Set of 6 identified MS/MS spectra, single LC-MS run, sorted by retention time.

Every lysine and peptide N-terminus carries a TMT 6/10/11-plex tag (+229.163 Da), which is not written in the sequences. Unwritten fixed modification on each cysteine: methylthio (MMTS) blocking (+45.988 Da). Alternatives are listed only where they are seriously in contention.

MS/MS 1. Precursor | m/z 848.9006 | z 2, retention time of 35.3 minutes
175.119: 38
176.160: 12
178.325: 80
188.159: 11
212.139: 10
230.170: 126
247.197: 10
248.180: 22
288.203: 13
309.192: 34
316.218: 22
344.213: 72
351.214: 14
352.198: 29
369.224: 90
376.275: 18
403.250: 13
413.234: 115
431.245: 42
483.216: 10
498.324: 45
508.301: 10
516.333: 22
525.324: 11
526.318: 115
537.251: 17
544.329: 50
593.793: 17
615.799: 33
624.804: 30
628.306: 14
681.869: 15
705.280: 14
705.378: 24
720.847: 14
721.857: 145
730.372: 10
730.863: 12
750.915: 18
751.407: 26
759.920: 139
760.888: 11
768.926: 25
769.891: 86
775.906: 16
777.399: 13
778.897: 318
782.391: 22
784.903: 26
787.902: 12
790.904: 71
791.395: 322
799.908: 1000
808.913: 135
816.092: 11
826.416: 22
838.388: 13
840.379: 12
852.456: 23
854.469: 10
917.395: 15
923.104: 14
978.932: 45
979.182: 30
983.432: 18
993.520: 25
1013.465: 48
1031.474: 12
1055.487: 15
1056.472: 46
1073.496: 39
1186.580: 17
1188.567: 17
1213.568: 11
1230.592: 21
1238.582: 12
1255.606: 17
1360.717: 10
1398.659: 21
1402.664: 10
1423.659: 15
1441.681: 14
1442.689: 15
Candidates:
#1 NS[Phospho]LPSSCQRPPR | 0.98
PTMs: phosphorylation on S2 | Explained intensity: 46% | Source protein: Acetyl-CoA carboxylase 2 (Acacb, E9Q4Z2) | Protein positions: 80-91 | Organism: Mus musculus
Peaks accounted for:
mz,ion
175.119,y1
369.224,y3
525.324,y4
1073.496,y9
537.251,y9^2
1186.580,y10
593.793,y10^2
344.213,b1
351.214,y3-H2O
352.198,y3-NH3
508.301,y4-NH3
1055.487,y9-H2O
1056.472,y9-NH3
1255.606,y11-H3PO4
628.306,y11-H3PO4^2
413.234,b2-H3PO4
526.318,b3-H3PO4
1230.592,b9-H3PO4
615.799,b9-H3PO4^2
316.218,a1
483.216,a2
799.908,prec-H3PO4^2
840.379,prec-NH3^2
705.280,PSSCQR internal
230.170,cleaved tag

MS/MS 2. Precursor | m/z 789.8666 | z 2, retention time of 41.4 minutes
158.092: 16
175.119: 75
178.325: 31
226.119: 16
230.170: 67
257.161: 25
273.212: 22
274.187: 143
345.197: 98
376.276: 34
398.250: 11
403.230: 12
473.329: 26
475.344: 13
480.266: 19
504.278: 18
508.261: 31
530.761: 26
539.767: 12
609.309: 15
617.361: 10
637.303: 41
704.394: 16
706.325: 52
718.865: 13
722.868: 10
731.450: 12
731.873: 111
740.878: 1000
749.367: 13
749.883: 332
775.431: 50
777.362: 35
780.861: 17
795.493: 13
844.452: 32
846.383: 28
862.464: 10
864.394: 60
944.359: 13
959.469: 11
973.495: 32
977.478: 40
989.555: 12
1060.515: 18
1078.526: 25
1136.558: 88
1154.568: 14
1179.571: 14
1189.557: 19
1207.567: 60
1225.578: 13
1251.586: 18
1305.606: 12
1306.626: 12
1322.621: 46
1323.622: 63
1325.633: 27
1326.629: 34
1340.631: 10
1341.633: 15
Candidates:
#1 DYES[Phospho]ASLTEVR | 0.99
PTMs: phosphorylation on S4 | Explained intensity: 67% | Source protein: Alpha-actinin-2 (Actn2, Q9JI91) | Protein positions: 428-438 | Organism: Mus musculus
Peaks accounted for:
mz,ion
175.119,y1
274.187,y2
403.230,y3
504.278,y4
617.361,y5
704.394,y6
775.431,y7
345.197,b1
508.261,b2
637.303,b3
158.092,y1-NH3
257.161,y2-NH3
844.452,y8-H3PO4
973.495,y9-H3PO4
1136.558,y10-H3PO4
706.325,b4-H3PO4
777.362,b5-H3PO4
864.394,b6-H3PO4
944.359,b6-H2O
977.478,b7-H3PO4
1078.526,b8-H3PO4
1207.567,b9-H3PO4
1306.626,b10-H3PO4
480.266,a2
609.309,a3
740.878,prec-H3PO4^2
780.861,prec-H2O^2
230.170,cleaved tag

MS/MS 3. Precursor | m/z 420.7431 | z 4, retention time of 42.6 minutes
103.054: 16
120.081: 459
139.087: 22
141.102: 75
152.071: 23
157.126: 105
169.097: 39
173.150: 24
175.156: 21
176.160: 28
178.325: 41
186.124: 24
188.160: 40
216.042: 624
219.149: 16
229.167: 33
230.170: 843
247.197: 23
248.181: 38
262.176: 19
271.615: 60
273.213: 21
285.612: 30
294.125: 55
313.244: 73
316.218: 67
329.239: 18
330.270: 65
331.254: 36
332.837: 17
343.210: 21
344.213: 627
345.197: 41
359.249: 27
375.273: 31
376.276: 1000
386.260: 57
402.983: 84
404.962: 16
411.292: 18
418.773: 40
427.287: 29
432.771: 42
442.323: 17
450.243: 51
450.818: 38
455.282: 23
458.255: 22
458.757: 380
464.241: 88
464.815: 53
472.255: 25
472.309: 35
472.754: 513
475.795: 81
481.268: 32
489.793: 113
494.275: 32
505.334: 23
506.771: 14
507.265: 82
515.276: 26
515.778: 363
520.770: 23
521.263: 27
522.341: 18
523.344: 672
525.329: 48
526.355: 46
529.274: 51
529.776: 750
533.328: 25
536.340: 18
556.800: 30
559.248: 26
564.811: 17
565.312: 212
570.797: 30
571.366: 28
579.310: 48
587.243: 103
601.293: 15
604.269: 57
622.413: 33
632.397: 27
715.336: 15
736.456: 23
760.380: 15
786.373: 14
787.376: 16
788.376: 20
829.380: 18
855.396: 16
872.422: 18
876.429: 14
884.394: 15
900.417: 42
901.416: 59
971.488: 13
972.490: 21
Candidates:
#1 NY[Phospho]KNVFK | 0.99
PTMs: phosphorylation on Y2 | Explained intensity: 63% | Source protein: Calsequestrin-1 (Casq1, O09165) | Protein positions: 56-62 | Organism: Mus musculus
Peaks accounted for:
mz,ion
376.276,y1
523.344,y2
262.176,y2^2
622.413,y3
736.456,y4
344.213,b1
587.243,b2
472.754,b3^2
529.776,b4^2
579.310,b5^2
359.249,y1-NH3
505.334,y2-H2O
464.241,b3-NH3^2
520.770,b4-H2O^2
521.263,b4-NH3^2
570.797,b5-NH3^2
316.218,a1
559.248,a2
472.309,KN internal
601.293,Y[Phospho]K internal
715.336,Y[Phospho]KN internal
120.081,imm. F
216.042,imm. Y(ph)
230.170,cleaved tag

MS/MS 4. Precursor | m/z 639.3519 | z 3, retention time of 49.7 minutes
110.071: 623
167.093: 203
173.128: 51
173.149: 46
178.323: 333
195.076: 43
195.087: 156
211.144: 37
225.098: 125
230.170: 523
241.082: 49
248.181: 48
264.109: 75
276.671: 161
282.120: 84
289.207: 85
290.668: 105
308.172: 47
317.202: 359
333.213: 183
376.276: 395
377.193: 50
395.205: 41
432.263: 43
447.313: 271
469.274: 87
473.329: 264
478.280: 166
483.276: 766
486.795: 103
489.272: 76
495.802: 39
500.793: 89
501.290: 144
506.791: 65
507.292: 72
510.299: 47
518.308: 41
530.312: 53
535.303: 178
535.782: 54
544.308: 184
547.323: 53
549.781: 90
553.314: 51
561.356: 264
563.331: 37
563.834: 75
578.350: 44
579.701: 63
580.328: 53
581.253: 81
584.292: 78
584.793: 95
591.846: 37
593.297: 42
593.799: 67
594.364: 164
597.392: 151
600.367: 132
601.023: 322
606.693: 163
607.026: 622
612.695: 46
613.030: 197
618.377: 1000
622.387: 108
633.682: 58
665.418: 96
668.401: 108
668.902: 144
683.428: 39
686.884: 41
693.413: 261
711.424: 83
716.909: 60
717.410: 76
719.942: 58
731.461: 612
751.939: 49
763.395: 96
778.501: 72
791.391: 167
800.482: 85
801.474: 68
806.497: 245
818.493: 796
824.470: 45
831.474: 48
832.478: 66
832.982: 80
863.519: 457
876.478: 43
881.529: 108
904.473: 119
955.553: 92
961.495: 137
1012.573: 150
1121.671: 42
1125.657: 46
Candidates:
#1 SPS[Phospho]PLLGHSLGNAK | 0.98
PTMs: phosphorylation on S3 | Explained intensity: 67% | Source protein: Microtubule-associated serine/threonine-protein kinase 4 (Mast4, Q811L6) | Protein positions: 1393-1406 | Organism: Mus musculus
Peaks accounted for:
mz,ion
376.276,y1
447.313,y2
561.356,y3
618.377,y4
731.461,y5
818.493,y6
955.553,y7
478.280,y7^2
1012.573,y8
506.791,y8^2
1125.657,y9
563.331,y9^2
668.401,y11^2
317.202,b1
581.253,b3
791.391,b5
904.473,b6
961.495,b7
549.781,b8^2
593.297,b9^2
600.367,y4-H2O
800.482,y6-H2O
801.474,y6-NH3
469.274,y7-H2O^2
483.276,b3-H3PO4
580.328,b4-H3PO4
693.413,b5-H3PO4
806.497,b6-H3PO4
863.519,b7-H3PO4
500.793,b8-H3PO4^2
544.308,b9-H3PO4^2
584.292,b9-H2O^2
289.207,a1
763.395,a5
876.478,a6
606.693,prec-H3PO4^3
633.682,prec-NH3^3
167.093,GH-CO internal
195.087,GH internal
211.144,PL internal
225.098,HS internal
264.109,GHS-H2O internal
282.120,GHS internal
308.172,LGH internal
395.205,LGHS internal
518.308,PLLGH internal
110.071,imm. H
230.170,cleaved tag
507.292,y8^2 13C
584.793,b9-H2O^2 13C
668.902,y11^2 13C

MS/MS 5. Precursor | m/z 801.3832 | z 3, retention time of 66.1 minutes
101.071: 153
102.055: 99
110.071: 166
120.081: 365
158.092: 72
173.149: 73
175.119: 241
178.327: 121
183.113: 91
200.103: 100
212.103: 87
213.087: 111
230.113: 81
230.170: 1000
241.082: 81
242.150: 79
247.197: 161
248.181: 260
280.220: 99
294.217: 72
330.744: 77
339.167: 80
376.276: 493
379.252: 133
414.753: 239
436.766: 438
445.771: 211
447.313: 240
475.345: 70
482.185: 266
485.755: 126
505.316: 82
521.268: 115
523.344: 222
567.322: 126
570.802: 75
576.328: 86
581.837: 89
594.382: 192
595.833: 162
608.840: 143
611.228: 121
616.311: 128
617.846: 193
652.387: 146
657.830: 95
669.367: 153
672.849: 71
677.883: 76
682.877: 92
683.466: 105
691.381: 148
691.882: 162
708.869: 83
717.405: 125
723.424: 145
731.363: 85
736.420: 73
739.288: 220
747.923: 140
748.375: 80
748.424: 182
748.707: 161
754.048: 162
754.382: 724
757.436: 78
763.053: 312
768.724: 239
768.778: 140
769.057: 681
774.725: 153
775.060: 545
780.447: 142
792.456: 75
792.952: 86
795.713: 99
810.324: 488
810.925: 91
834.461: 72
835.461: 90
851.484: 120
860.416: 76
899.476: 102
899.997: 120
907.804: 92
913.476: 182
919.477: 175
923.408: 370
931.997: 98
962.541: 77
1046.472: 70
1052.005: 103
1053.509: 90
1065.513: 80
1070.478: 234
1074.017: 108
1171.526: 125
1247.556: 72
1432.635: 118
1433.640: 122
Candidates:
#1 KTS[Phospho]DFNTFLAQEGCTR | 0.90
#2 KT[Phospho]SDFNTFLAQEGCTR | 0.10
PTMs: phosphorylation on S3 | Explained intensity: 39% | Source protein: Cysteine and histidine-rich domain-containing protein 1 (Chordc1, Q9D1P4) | Protein positions: 198-213 | Organism: Mus musculus
Peaks accounted for for the first candidate:
mz,ion
175.119,y1
213.087,y3^2
482.185,y4
611.228,y5
739.288,y6
810.324,y7
923.408,y8
1070.478,y9
1171.526,y10
1432.635,y12
294.217,b1^2
485.755,b4^2
616.311,b6^2
158.092,y1-NH3
379.252,b3-H3PO4^2
436.766,b4-H3PO4^2
567.322,b6-H3PO4^2
617.846,b7-H3PO4^2
657.830,b7-H2O^2
691.381,b8-H3PO4^2
731.363,b8-H2O^2
747.923,b9-H3PO4^2
768.724,prec-H3PO4^3
795.713,prec-NH3^3
101.071,imm. Q
102.055,imm. E
120.081,imm. F
230.170,cleaved tag
691.882,b8-H3PO4^2 13C
748.424,b9-H3PO4^2 13C
1433.640,y12 13C

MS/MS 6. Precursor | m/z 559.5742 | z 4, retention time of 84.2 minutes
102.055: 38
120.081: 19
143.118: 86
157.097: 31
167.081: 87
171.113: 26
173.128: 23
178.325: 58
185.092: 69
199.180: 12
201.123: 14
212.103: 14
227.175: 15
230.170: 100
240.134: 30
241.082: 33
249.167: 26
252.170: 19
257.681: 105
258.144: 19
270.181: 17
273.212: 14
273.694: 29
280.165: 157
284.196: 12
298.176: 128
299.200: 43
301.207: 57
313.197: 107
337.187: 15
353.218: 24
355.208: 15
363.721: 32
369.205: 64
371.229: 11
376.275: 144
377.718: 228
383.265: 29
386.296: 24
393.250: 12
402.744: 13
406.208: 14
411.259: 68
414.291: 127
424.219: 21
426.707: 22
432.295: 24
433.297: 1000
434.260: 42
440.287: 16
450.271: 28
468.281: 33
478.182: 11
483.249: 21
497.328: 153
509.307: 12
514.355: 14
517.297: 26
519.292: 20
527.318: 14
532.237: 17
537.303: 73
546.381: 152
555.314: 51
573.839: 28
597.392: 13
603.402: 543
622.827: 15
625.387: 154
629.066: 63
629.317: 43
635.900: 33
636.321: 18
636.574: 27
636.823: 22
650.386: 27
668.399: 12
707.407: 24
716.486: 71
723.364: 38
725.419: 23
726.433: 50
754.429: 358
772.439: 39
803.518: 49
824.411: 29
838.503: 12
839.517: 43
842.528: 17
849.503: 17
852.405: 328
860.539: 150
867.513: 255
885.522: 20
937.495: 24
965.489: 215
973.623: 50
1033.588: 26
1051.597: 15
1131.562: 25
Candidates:
#1 AIT[Phospho]QELPSLLGSIGLGK | 0.99
PTMs: phosphorylation on T3 | Explained intensity: 74% | Source protein: Sarcalumenin (Srl, Q7TQ48) | Protein positions: 433-449 | Organism: Mus musculus
Peaks accounted for:
mz,ion
376.275,y1
433.297,y2
546.381,y3
273.694,y3^2
603.402,y4
716.486,y5
803.518,y6
860.539,y7
973.623,y8
635.900,y11^2
301.207,b1
414.291,b2
723.364,b4
852.405,b5
965.489,b6
842.528,y7-H2O
497.328,b3-H3PO4
625.387,b4-H3PO4
754.429,b5-H3PO4
867.513,b6-H3PO4
1051.597,b8-H3PO4
1131.562,b8-H2O
273.212,a1
386.296,a2
824.411,a5
937.495,a6
555.314,prec-NH3^4
143.118,LG-CO internal
157.097,PS-CO internal
167.081,PS-H2O internal
171.113,LG internal
173.128,SL-CO internal
185.092,PS internal
199.180,LL-CO internal
201.123,SL internal
227.175,LL internal
240.134,LGS-H2O internal
258.144,LGS internal
280.165,LPS-H2O internal
284.196,LLG internal
298.176,LPS internal
371.229,SLLG internal
411.259,LPSL internal
468.281,PSLLG internal
102.055,imm. E
230.170,cleaved tag

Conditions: organism=Mus musculus. Sample details: strain: C57BL/6J; material: quadriceps muscle; extract: TiO2 phosphopeptide enrichment (acetyl-lysine flow-through); sex: male; mixed groups: young, aged, aged + Corylin, pooled reference. Cleavage enzyme: trypsin. MS/MS acquired on Orbitrap Fusion Lumos.